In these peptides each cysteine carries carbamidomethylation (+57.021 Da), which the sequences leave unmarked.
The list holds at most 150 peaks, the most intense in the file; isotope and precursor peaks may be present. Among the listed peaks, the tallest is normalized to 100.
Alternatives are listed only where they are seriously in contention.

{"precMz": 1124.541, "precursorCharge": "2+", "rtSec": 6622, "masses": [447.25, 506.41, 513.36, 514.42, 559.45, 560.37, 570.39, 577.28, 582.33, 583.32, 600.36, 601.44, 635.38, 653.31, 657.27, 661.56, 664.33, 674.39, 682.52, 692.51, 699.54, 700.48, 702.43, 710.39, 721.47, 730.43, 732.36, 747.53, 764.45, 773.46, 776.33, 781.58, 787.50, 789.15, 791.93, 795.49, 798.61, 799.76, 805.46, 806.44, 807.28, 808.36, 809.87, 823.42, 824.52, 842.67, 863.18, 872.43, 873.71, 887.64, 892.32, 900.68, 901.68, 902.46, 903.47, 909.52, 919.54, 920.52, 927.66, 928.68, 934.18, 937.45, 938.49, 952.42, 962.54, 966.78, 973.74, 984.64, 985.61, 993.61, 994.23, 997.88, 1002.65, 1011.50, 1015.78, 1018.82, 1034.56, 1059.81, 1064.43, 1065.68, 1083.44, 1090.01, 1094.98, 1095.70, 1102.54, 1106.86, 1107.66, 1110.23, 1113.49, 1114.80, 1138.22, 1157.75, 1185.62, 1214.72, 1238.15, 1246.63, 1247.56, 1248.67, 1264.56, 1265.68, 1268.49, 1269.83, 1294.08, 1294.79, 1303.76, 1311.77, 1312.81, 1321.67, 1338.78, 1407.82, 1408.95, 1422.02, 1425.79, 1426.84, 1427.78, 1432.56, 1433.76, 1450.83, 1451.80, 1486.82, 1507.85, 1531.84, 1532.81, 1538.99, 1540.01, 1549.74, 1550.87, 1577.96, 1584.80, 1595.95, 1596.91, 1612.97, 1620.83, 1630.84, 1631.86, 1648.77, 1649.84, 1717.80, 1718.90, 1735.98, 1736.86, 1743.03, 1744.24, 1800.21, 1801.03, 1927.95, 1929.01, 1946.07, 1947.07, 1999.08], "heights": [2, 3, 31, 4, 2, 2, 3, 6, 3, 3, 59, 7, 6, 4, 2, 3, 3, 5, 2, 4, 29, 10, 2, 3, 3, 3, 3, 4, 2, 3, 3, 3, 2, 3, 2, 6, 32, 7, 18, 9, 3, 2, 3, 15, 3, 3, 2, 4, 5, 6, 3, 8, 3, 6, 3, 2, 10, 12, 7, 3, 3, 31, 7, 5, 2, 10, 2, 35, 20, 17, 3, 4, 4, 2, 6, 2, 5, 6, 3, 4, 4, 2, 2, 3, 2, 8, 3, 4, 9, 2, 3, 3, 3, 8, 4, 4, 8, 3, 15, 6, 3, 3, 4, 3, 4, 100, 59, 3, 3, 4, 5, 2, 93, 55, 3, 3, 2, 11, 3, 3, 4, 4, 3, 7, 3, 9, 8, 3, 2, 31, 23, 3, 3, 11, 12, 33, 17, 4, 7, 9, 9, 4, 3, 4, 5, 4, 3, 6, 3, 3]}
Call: MMGEGFGINPTEGEVVSPIAGR (99%)
Modified residues: none | Molecular formula: C96H154N26O32S2 | Explained intensity: 78% | Order not fixed by the main ion series: G3-E4, P18-I19, A20-R22
Peak assignments: 513.36 (y5), 600.36 (y6), 699.54 (y7), 927.66 (y9), 984.64 (y10), 1113.49 (y11), 1214.72 (y12), 1311.77 (y13), 1425.79 (y14), 1538.99 (y15), 1595.95 (y16), 1743.03 (y17), 900.68 (y18 2+), 993.61 (y20 2+), 653.31 (b6), 710.39 (b7), 823.42 (b8), 937.45 (b9), 1034.56 (b10), 1264.56 (b12), 1321.67 (b13), 1450.83 (b14), 1549.74 (b15), 1648.77 (b16), 1735.98 (b17), 1946.07 (b19), 1095.70 (y11-H2O), 1407.82 (y14-H2O), 1577.96 (y16-H2O), 635.38 (b6-H2O), 805.46 (b8-H2O), 919.54 (b9-H2O), 920.52 (b9-NH3), 1246.63 (b12-H2O), 1247.56 (b12-NH3), 1432.56 (b14-H2O), 1630.84 (b16-H2O), 1631.86 (b16-NH3), 1717.80 (b17-H2O), 1718.90 (b17-NH3), 1927.95 (b19-H2O), 1999.08 (b20-H2O), 795.49 (a8), 1620.83 (a16), 798.61 (y8 or y16 2+), 514.42 (y5 M+1), 601.44 (y6 M+1), 700.48 (y7 M+1), 806.44 (b8-H2O M+1), 824.52 (b8 M+1), 928.68 (y9 M+1), 938.49 (b9 M+1), 985.61 (y10 M+1), 1248.67 (b12-NH3 M+1), 1265.68 (b12 M+1), 1312.81 (y13 M+1), 1426.84 (y14 M+1), 1433.76 (b14-H2O M+1), 1451.80 (b14 M+1), 1540.01 (y15 M+1), 1550.87 (b15 M+1), 1596.91 (y16 M+1), 1649.84 (b16 M+1), 1736.86 (b17 M+1), 1947.07 (b19 M+1)

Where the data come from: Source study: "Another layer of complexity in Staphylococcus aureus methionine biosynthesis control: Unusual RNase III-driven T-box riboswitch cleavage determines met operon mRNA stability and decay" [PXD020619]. Sample source (organism): Staphylococcus aureus subsp. aureus str. Newman. Protein cleavage by trypsin. Precursor fragmentation: CID. MS2 resolution: low (0.5 m/z tolerance).